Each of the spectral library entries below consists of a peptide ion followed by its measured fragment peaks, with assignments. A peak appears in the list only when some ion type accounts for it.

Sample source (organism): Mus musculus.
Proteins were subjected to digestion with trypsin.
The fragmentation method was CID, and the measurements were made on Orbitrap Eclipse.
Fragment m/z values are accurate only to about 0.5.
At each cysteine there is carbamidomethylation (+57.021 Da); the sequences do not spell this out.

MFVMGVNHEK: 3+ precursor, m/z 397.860
mz 251.07 intens 28 = a2
mz 279.02 intens 13 = b2
mz 378.10 intens 7 = b3
mz 392.17 intens 15 = p-H2O(3+)
mz 407.71 intens 6 = y7(2+)
mz 457.23 intens 82 = y8(2+)
mz 527.29 intens 5 = y4
mz 530.71 intens 100 = y9(2+)
mz 683.33 intens 5 = y6
Certainty: high